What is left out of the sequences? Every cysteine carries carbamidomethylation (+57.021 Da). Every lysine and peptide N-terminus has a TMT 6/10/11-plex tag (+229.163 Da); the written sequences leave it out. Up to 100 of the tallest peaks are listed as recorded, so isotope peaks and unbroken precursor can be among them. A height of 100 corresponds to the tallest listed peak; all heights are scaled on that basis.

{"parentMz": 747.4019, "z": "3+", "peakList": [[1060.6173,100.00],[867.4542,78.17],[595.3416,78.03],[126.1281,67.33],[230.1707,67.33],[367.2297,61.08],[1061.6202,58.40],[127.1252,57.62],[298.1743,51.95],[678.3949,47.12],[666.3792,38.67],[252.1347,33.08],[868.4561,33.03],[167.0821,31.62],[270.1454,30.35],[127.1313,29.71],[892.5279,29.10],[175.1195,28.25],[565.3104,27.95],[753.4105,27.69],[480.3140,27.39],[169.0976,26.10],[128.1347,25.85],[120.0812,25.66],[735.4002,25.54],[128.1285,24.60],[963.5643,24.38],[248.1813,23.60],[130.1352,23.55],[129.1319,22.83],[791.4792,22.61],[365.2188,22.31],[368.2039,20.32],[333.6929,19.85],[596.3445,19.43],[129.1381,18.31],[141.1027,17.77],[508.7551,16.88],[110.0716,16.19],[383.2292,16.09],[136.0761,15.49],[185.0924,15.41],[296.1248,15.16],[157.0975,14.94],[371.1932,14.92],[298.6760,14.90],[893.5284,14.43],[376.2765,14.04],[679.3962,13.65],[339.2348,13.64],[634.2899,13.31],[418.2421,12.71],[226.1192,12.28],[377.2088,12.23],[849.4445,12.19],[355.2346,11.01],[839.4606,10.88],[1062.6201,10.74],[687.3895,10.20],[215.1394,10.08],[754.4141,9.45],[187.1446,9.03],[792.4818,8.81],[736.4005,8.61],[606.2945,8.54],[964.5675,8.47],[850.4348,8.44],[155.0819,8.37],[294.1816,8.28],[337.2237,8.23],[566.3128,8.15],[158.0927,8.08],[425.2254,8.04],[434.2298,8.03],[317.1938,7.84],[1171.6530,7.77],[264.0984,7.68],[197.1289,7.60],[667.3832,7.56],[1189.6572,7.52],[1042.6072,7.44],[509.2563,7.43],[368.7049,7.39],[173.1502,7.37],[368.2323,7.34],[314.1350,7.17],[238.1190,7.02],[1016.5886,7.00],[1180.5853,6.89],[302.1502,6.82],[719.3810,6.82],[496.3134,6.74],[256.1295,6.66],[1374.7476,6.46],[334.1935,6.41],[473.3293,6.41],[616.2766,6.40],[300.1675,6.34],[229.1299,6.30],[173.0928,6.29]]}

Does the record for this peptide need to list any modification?
Yes. To report: deamidation on N3.

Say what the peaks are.
175.1195 is y1+ +R, 317.1938 is y3+ +AA, 418.2421 is y4+ +T, 565.3104 is y5+ +F, 678.3949 is y6+ +I, 791.4792 is y7+ +I, 892.5279 is y8+ +T, 963.5643 is y9+ +A, 1060.6173 is y10+ +P, 1189.6572 is y11+ +E, 367.2297 is b1+ +H, 480.3140 is b2+ +L, 595.3416 is b3+ +N[Deamidated], 298.1743 is b3++, 666.3792 is b4+ +A, 333.6929 is b4++, 753.4105 is b5+ +S, 377.2088 is b5++, 867.4542 is b6+ +N, 434.2298 is b6++, 1180.5853 is b9+ +PSE, 158.0927 is y1-NH3+, 229.1299 is y2-NH3+, 300.1675 is y3-NH3+, 1042.6072 is y10-H2O+, 1171.6530 is y11-H2O+, 735.4002 is b5-H2O+, 368.2039 is b5-H2O++, 849.4445 is b6-H2O+, 850.4348 is b6-NH3+, 425.2254 is b6-H2O++, 339.2348 is a1+, 839.4606 is a6+, 141.1027 is int(PA-CO), 155.0819 is int(AT-H2O), 157.0975 is int(PS-CO), 167.0821 is int(PS-H2O), 169.0976 is int(PA), 173.0928 is int(AT), 185.0924 is int(PS), 187.1446 is int(TI-CO), 197.1289 is int(TI-H2O), 215.1394 is int(TI), 252.1347 is int(PAT-H2O), 270.1454 is int(PAT), 296.1248 is int(PSE-H2O), 314.1350 is int(PSE), 383.2292 is int(PATI), 496.3134 is int(PATII), 110.0716 is imm H, 120.0812 is imm F, 230.1707 is tag ion, 126.1281 is reporter, 127.1252 is reporter, 127.1313 is reporter, 128.1285 is reporter, 128.1347 is reporter, 129.1319 is reporter, 129.1381 is reporter, 130.1352 is reporter, 298.6760 is b3++ iso1, 334.1935 is b4++ iso1, 368.2323 is b1+ iso1, 368.7049 is b5-H2O++ iso1, 566.3128 is y5+ iso1, 596.3445 is b3+ iso1, 667.3832 is b4+ iso1, 679.3962 is y6+ iso1, 736.4005 is b5-H2O+ iso1, 754.4141 is b5+ iso1, 792.4818 is y7+ iso1, 868.4561 is b6+ iso1, 893.5284 is y8+ iso1, 964.5675 is y9+ iso1, 1061.6202 is y10+ iso1, 1062.6201 is y10+ iso2

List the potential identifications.
HLN[Deamidated]ASNPSEPATIIFTAAR (prob. 99%)

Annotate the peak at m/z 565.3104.
m/z 565.3104 corresponds to y5+, i.e. the last 5 residues (FTAAR), charge 1+.